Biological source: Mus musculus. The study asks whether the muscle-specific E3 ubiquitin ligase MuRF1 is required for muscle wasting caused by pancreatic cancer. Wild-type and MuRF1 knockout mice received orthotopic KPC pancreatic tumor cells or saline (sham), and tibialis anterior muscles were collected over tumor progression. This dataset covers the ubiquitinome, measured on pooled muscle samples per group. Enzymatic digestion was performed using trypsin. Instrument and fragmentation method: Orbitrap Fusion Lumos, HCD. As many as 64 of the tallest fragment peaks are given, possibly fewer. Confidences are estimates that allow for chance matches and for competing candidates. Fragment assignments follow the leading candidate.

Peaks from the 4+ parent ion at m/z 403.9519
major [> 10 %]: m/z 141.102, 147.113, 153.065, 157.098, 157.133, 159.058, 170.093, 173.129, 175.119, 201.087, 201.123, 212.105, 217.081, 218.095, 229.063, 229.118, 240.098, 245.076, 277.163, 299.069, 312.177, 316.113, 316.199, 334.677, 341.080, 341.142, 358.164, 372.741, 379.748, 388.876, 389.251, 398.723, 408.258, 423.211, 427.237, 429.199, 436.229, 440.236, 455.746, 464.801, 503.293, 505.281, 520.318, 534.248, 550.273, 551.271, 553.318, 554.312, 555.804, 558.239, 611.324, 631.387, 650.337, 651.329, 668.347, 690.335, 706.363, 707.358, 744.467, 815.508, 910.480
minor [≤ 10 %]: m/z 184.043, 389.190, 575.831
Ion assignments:
| m/z | ion |
|---|---|
| 175.119 | y1 |
| 312.177 | y2 |
| 440.236 | y3 |
| 553.318 | y4 |
| 277.163 | y4^2+ |
| 668.347 | y5 |
| 334.677 | y5^2+ |
| 910.480 | y6 |
| 455.746 | y6^2+ |
| 505.281 | y7^2+ |
| 555.804 | y8^2+ |
| 423.211 | y3-NH3 |
| 650.337 | y5-H2O |
| 611.324 | y9-NH3^2+ |
| 229.063 | b2-NH3 |
| 218.095 | a2 |
Peptide: NMEQTVK[GG]DLQHR
Certainty: almost certain
Modifications: a diglycine remnant of ubiquitin on K7
Formula: C65H109N23O23S
Precursor mass error: -0.2 ppm
Share of listed intensity explained: 30%
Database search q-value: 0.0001
Observed mass: 1611.778 Da
Order not shown by the fragments: N1-Q4